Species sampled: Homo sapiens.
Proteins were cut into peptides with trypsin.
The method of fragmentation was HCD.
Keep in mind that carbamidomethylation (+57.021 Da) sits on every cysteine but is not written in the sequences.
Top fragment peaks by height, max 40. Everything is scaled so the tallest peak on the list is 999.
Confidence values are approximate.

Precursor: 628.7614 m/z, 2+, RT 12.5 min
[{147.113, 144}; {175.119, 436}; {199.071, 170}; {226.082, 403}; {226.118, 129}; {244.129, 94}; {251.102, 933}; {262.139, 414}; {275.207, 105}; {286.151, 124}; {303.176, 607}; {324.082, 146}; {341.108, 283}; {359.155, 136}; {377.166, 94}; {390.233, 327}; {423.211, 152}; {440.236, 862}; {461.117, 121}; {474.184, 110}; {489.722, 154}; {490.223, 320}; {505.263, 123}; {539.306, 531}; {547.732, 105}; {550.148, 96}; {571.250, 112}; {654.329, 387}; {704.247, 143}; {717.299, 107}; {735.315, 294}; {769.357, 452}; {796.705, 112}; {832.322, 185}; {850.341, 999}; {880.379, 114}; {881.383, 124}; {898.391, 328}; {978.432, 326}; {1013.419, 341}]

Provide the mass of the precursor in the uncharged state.
1255.508 Da [(m/z − 1.00728) × 2].

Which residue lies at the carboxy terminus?
R (arginine).

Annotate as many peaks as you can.
| m/z | ion |
|---|---|
| 175.12 | y(1) +R |
| 303.18 | y(2) +Q |
| 440.24 | y(3) +H |
| 539.31 | y(4) +V |
| 654.33 | y(5) +D |
| 769.36 | y(6) +D |
| 898.39 | y(7) +E |
| 1013.42 | y(8) +D |
| 286.15 | y(2)-NH3 |
| 423.21 | y(3)-NH3 |
| 880.38 | y(7)-H2O |
| 881.38 | y(7)-NH3 |
| 226.08 | b(2)-H2O |
| 341.11 | b(3)-H2O |

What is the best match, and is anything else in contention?
ENDEDDVHQR
Conf.: 99%

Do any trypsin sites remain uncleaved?
None were missed.

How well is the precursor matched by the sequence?
The calculated value is m/z 628.7605, and the resulting error is +1.4 ppm.